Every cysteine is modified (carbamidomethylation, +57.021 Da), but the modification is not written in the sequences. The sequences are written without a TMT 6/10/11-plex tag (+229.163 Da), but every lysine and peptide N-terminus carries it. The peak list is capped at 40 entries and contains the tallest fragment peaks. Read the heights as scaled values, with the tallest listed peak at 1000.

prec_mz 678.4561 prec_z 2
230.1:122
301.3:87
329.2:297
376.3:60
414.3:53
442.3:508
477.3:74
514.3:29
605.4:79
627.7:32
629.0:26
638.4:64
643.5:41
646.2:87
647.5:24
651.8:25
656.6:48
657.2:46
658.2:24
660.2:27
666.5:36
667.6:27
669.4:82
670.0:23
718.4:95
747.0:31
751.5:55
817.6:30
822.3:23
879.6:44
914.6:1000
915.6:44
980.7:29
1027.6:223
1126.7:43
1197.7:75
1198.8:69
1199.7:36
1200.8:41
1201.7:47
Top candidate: VIPVLQTK, 99%
Elemental formula: C58[13C]8H116N12[15N]2O15; Precursor mass error: +1.7 ppm; Share of listed intensity explained: 75%; Bond coverage: 7 of 7; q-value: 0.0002; Order not fixed by the main ion series: none
Annotation: y6 at 914.6, b2 at 442.3, b1 at 329.2, y7 at 1027.6, y4 at 718.4, a1 at 301.3, precursor-18(2+) at 669.4, y3 at 605.4, y2 at 477.3, b4 at 638.4, y1 at 376.3, b5 at 751.5, a2 at 414.3, b6 at 879.6, y6+i at 915.6, y5 at 817.6, y7(2+) at 514.3, b7 at 980.7

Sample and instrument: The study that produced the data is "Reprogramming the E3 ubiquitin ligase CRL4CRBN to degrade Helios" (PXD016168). This one is from Homo sapiens. Sample details: run type: fraction series; strain: Jurkat; material: cells; health: T-cell acute lymphoblastic leukemia cell line; time: 4 hours; tmt channels: vehicle (DMSO) x3, ALV1 1 µM, ALV2 1 µM; fraction: 4. Protease for the digest: trypsin. The measurements used Orbitrap Fusion Lumos as the mass spectrometer and CID for fragmentation. Expect fragment mass errors of up to 0.5 m/z.